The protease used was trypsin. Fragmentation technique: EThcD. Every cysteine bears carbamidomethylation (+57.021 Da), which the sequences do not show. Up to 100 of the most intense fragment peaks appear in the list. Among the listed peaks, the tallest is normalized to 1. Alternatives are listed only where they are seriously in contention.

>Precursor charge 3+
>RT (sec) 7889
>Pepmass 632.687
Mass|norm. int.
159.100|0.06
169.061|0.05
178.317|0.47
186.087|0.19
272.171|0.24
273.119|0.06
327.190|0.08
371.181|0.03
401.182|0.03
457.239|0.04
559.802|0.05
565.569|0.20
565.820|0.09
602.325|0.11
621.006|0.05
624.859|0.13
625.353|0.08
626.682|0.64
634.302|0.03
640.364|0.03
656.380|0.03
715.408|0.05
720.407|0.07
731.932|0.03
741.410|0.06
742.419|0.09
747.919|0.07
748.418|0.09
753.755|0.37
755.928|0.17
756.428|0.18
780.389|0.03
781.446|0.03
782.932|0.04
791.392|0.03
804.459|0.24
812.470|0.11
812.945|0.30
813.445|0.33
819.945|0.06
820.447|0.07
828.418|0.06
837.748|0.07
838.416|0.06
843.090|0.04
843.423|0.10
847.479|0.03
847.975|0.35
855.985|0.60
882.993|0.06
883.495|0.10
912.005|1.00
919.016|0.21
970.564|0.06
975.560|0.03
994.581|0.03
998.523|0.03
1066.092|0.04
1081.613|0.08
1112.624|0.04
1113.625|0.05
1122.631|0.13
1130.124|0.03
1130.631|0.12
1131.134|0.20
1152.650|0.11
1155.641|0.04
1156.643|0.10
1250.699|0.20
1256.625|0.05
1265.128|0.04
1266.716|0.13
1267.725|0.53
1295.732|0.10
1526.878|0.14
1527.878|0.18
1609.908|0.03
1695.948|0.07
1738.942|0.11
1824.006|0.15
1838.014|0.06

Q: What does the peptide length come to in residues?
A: It has 17 residues.

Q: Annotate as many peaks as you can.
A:
| m/z | ion |
|---|---|
| 272.171 | y2 +PR |
| 656.380 | y5 +LRD |
| 720.407 | y12^2+ |
| 755.928 | y13^2+ +A |
| 812.470 | y14^2+ +L |
| 855.985 | y15^2+ +S |
| 159.100 | z1 +R |
| 371.181 | z3 +DP |
| 640.364 | z5 +LR |
| 741.410 | z6 +T |
| 998.523 | z8 +AW |
| 1295.732 | z11 +LAL |
| 747.919 | z13^2+ +AQ |
| 804.459 | z14^2+ +L |
| 847.975 | z15^2+ +S |
| 912.005 | z16^2+ +Q |
| 186.087 | b2 +GQ |
| 273.119 | b3 +S |
| 457.239 | b5 +LA |
| 812.945 | b15^2+ |
| 602.325 | c6 |
| 715.408 | c7 +L |
| 970.564 | c10 +ALA |
| 1156.643 | c11 +W |
| 1526.878 | c14 +TLR |
| 1738.942 | c16 +DP |
| 847.479 | y15-NH3^2+ |
| 742.419 | z6+H |
| 1112.624 | z9+H |
| 1695.948 | z15+H |
| 1824.006 | z16+H |
| 169.061 | b2-NH3 |
| 1155.641 | c11-H |
| 626.682 | precursor-H2O^3+ |
| 748.418 | z13^2+ isotope |
| 756.428 | y13^2+ isotope |
| 813.445 | b15^2+ isotope |
| 1113.625 | z9+H isotope |
| 1527.878 | c14 isotope |

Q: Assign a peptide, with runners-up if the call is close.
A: GQSLAQLALAWTLRDPR - high

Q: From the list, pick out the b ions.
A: b2, b3, b5 and b15.

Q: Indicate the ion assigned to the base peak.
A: At m/z 912.005: z16^2+, corresponding to the last 16 residues (QSLAQLALAWTLRDPR), charge 2+.